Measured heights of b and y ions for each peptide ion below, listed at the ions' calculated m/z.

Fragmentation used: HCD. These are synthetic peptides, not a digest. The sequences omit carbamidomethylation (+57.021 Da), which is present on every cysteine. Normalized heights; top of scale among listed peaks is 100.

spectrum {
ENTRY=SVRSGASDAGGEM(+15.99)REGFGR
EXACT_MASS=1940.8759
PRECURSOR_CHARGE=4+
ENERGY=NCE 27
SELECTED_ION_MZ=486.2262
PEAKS
peak 175.12 1.2 y1; peak 187.11 2.5 b2; peak 232.14 1.0 y2; peak 279.65 3.2 b6^2; peak 323.17 3.6 b7^2; peak 343.21 2.3 b3; peak 352.16 3.8 y9^3; peak 361.19 1.5 y6^2
peak 371.17 5.8 y10^3; peak 380.68 15.6 b8^2; peak 394.85 7.3 y11^3; peak 416.20 4.5 b9^2; peak 430.24 1.2 b4; peak 434.71 8.1 y7^2; peak 436.23 1.6 y4; peak 444.71 1.3 b10^2
peak 462.20 1.9 y13^3; peak 499.23 4.7 y8^2; peak 527.74 25.8 y9^2; peak 556.25 100.0 y10^2; peak 558.30 20.6 b6; peak 565.27 1.4 y5; peak 585.93 6.8 y17^3; peak 591.77 41.4 y11^2
peak 618.96 1.8 y18^3; peak 645.33 8.5 b7; peak 649.28 22.4 y12^2; peak 692.80 6.8 y13^2; peak 760.36 25.7 b8; peak 831.40 2.3 b9
}

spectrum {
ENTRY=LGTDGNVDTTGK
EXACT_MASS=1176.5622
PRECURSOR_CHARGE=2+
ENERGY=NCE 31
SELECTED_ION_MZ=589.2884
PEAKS
peak 147.11 30.2 y1; peak 171.11 47.6 b2; peak 204.13 35.3 y2; peak 272.16 21.6 b3; peak 305.18 17.6 y3; peak 387.19 25.4 b4; peak 406.23 28.5 y4; peak 504.24 21.5 y10^2
peak 521.26 71.2 y5; peak 532.75 16.0 y11^2; peak 620.33 50.6 y6; peak 734.37 38.2 y7; peak 791.39 99.7 y8; peak 906.42 82.8 y9; peak 1007.46 43.0 y10; peak 1064.49 100.0 y11
}

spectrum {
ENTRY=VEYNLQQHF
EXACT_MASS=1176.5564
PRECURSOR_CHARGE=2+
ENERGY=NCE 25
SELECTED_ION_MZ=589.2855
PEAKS
peak 166.09 2.8 y1; peak 229.12 65.2 b2; peak 303.15 8.3 y2; peak 392.18 5.4 b3; peak 431.20 7.4 y3; peak 475.23 25.1 y7^2; peak 506.22 4.6 b4; peak 506.75 1.1 b8^2
peak 539.75 3.5 y8^2; peak 559.26 17.4 y4; peak 619.31 5.2 b5; peak 672.35 21.7 y5; peak 747.37 1.2 b6; peak 786.39 31.2 y6; peak 875.43 1.6 b7; peak 949.45 100.0 y7
peak 1078.50 15.0 y8
}